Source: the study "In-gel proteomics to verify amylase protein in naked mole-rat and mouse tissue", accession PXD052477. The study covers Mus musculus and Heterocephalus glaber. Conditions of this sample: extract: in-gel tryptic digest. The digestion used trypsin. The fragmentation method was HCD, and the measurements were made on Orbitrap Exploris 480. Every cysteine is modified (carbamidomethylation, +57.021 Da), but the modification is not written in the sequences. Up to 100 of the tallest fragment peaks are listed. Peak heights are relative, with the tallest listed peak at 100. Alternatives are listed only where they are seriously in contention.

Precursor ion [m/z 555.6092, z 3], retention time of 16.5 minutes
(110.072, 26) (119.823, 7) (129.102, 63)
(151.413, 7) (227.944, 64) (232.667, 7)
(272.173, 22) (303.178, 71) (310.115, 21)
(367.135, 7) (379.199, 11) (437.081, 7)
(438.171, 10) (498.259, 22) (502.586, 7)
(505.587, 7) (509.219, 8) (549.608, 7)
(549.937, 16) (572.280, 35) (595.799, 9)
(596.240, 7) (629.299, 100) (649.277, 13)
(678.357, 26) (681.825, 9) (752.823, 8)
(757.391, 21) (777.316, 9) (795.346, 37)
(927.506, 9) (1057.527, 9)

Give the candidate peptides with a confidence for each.
1. N(deam)GHGAASAAGLKGPGDQR | 98%

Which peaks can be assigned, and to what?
{"110.072": "immonium H", "303.178": "y2", "310.115": "b3", "367.135": "b4", "379.199": "y7++", "438.171": "b5", "498.259": "y16+++", "509.219": "b6", "549.608": "precursor-H2O+++", "549.937": "precursor-NH3+++", "572.280": "y5", "595.799": "b14++", "596.240": "b7", "629.299": "y6", "649.277": "b8-H2O", "678.357": "y15++", "681.825": "b16++", "757.391": "y7", "777.316": "b10-H2O", "795.346": "b10", "927.506": "y9"}